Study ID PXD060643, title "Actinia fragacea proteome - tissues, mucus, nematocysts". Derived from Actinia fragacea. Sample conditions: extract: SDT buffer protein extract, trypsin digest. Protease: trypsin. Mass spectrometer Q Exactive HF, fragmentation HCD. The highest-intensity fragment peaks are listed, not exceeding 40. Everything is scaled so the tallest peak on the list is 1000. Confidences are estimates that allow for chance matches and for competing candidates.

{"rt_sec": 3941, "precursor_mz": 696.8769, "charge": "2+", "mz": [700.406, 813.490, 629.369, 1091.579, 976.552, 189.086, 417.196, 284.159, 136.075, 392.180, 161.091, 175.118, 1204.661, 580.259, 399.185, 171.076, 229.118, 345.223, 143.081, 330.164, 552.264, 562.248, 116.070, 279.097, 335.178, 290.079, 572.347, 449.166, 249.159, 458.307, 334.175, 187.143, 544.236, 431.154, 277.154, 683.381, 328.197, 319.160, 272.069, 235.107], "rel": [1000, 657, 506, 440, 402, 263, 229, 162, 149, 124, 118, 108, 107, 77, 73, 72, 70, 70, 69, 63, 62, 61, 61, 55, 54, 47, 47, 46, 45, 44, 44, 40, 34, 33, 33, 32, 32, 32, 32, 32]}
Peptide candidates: {"STLDYIAGNLGLR": "99%"}
Molecular formula: C61H101N17O20
Matched intensity: 91%
Backbone bonds with an ion: 10 of 12
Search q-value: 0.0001
Observed mass: 1391.739 Da
Cleavage: one end was not made by the enzyme
Order not shown by the fragments: S1-T2, G11-L12
Ion assignments: 175.118 y1, 345.223 y3, 458.307 y4, 572.347 y5, 629.369 y6, 700.406 y7, 813.490 y8, 976.552 y9, 1091.579 y10, 1204.661 y11, 189.086 b2, 417.196 b4, 580.259 b5, 328.197 y3-NH3, 683.381 y7-NH3, 171.076 b2-H2O, 284.159 b3-H2O, 399.185 b4-H2O, 562.248 b5-H2O, 161.091 a2, 552.264 a5, 229.118 internal-LD, 249.159 internal-YI-CO, 277.154 internal-YI, 279.097 internal-DY, 330.164 internal-TLD, 392.180 internal-LDY, 136.075 immonium Y